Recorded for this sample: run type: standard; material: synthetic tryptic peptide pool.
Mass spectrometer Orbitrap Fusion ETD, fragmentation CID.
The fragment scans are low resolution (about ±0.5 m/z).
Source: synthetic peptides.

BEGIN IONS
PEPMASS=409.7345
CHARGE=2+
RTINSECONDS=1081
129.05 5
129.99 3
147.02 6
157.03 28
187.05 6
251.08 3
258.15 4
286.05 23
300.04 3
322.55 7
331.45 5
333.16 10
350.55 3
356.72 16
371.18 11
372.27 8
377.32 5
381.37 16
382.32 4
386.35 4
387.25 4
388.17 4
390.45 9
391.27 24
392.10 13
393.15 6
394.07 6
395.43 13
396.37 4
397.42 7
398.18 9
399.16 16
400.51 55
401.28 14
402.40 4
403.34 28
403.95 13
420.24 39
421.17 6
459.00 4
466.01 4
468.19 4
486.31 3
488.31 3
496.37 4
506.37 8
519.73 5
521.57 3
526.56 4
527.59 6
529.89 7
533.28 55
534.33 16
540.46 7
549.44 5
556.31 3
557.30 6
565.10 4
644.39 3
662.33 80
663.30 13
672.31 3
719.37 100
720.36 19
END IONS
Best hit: VGEISSVK, probability 99%
Theoretical neutral mass: 817.4545 Da; Precursor error: -0.1 ppm; Explained intensity: 60%; Bond coverage: 6 of 7; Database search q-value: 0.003; Precursor neutral mass: 817.454 Da; Peptide ends: one end was not made by the enzyme
Fragment annotation: y1 = 147.02; b2 = 157.03; a3 = 258.15; b3 = 286.05; y3 = 333.16; a4 = 371.18; b4 = 399.16; precursor-H2O++ = 400.51; y4 = 420.24; y4 13C = 421.17; b5-H2O = 468.19; b5 = 486.31; y5 = 533.28; y5 13C = 534.33; y6 = 662.33; y6 13C = 663.30; b7 = 672.31; y7 = 719.37; y7 13C = 720.36